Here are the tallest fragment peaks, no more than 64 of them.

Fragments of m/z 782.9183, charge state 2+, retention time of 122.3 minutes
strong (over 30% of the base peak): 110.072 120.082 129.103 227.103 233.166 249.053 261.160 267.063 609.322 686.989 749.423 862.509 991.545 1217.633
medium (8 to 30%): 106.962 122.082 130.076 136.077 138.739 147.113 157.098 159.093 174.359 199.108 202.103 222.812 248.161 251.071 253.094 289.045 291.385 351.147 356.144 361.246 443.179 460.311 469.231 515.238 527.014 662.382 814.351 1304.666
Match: IFSPEEISAMVLTK
Confidence: 99%
Modifications: none; Molecular formula: C71H117N15O22S; Monoisotopic mass: 1563.8218 Da; Bonds covered: 10 of 13; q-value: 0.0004; Neutral mass: 1563.822 Da
Annotation: 233.166 a2, 261.160 b2, 749.423 y7, 120.082 imm(F), 129.103 y1-H2O, 1217.633 y11, 227.103 int(PE), 991.545 y9, 609.322 y11^2, 862.509 y8, 356.144 int(PEE), 1304.666 y12, 662.382 y6, 469.231 int(PEEI), 199.108 int(PE-CO), 460.311 y4, 443.179 int(SPEE), 147.113 y1, 361.246 y3, 248.161 y2

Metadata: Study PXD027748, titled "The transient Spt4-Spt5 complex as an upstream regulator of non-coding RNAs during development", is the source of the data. The sample is from Paramecium tetraurelia. Conditions of this sample: material: whole-cell extract; time: beginning of sexual cycle (meiosis); medium: WGP medium, then starved; extract: anti-FLAG immunoprecipitate. Proteolysis: trypsin. Spectra were acquired on Q Exactive.